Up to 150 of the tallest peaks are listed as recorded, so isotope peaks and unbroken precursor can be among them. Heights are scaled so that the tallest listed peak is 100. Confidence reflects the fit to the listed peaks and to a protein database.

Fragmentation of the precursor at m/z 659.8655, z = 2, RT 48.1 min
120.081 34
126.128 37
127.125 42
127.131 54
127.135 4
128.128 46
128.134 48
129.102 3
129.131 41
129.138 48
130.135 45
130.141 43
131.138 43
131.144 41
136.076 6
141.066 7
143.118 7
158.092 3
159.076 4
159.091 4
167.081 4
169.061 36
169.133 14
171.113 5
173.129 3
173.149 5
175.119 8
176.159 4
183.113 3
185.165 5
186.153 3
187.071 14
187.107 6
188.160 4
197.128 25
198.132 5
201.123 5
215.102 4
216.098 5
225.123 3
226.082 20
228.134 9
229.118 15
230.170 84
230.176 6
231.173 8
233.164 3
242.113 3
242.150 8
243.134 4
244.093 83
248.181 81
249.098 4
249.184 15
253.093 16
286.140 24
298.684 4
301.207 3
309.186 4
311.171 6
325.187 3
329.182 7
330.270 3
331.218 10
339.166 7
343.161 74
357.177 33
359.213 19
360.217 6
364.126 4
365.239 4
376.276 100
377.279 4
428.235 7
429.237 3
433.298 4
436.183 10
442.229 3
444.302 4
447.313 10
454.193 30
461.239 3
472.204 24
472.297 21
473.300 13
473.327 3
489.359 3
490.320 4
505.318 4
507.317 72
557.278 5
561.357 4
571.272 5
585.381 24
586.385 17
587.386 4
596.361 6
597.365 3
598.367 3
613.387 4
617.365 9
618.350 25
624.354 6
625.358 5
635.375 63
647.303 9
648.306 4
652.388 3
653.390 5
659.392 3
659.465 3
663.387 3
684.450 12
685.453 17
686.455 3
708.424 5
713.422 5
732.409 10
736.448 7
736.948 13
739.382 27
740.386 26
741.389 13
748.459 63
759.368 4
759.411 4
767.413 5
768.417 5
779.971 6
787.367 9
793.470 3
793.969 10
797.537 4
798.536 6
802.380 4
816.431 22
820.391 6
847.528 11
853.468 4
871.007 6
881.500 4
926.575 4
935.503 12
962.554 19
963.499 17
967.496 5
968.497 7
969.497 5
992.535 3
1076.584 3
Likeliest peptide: (+42.01)-SGGLDVLQMK(+229.16) 99%
Mods: acetylation on the N-terminus and a TMT 6/10/11-plex tag on K10 | Molecular formula: C54[13C]4H100N13[15N]O18S | Monoisotopic mass: 1317.7165 Da | Precursor error: -0.1 ppm | Matched intensity: 62% | Cleavages seen: 8 of 9 | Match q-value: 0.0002 | Stretches of unproven order: S1-G2
Peak annotations:
reporter ion: 126.128
reporter ion: 127.125
reporter ion: 127.131
reporter ion: 127.135
reporter ion: 128.128
reporter ion: 128.134
reporter ion: 129.131
reporter ion: 129.138
reporter ion: 130.135
reporter ion: 130.141
reporter ion: 131.138
reporter ion: 131.144
internal-GL-28: 143.118
a2: 159.076
b2-18: 169.061
internal-GL: 171.113
b2: 187.071
internal-DV-28: 187.107
internal-LD-28: 201.123
internal-DV: 215.102
a3: 216.098
b3-18: 226.082
internal-GGL: 228.134
internal-LD: 229.118
whole tag: 230.170
whole tag 13C: 231.173
internal-LQ: 242.150
b3: 244.093
internal-GLD: 286.140
a4: 329.182
b4-18: 339.166
internal-GGLD: 343.161
b4: 357.177
y1: 376.276
y1 13C: 377.279
b5-18: 454.193
b5: 472.204
y2: 507.317
b6: 571.272
y3-18: 617.365
y3-17: 618.350
y3: 635.375
y4: 748.459
y5: 847.528
y6: 962.554

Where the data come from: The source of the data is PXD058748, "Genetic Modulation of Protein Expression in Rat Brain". Source species: Rattus norvegicus. The sample: material: whole brain. Proteolysis: trypsin. Instrument and fragmentation method: Orbitrap Fusion, HCD.